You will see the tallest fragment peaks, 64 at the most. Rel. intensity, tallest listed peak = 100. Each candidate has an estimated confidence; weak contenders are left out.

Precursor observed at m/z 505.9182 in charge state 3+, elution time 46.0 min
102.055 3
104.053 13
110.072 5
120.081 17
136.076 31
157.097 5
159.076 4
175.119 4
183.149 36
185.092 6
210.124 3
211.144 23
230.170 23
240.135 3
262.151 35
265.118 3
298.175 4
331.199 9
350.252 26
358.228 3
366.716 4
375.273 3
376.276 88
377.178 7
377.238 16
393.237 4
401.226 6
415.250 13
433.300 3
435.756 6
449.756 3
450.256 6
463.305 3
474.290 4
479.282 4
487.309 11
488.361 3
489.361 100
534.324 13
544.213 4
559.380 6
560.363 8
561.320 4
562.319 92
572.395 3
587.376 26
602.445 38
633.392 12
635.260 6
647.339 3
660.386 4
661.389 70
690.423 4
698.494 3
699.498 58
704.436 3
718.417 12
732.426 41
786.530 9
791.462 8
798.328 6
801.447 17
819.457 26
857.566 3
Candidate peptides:
#1 (tmt)-FPLMYEEN(deam)SR, strong
Chemical formula: C65[13C]4H103N14[15N]O21S; Calculated monoisotopic mass: 1514.7278 Da; Cleavages seen: 8 of 9; Order taken from the database: none
Ion assignments: y1 = 175.119; y2 = 262.151; y3 = 377.178; y5 = 635.260; y6 = 798.328; b1 = 377.238; b2 = 474.290; b3 = 587.376; b4 = 718.417; a3 = 559.380; a4 = 690.423; imm. E = 102.055; imm. M = 104.053; imm. F = 120.081; imm. Y = 136.076; intact tag = 230.170

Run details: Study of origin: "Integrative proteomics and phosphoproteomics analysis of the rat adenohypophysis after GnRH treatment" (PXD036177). In terms of species, the sample is from Rattus norvegicus. Sample details: material: adenohypophysis; multiplexed conditions: negative control and GnRH (gonadorelin) treated. Proteins were cut into peptides with trypsin. Data were collected with HCD fragmentation on Q Exactive HF.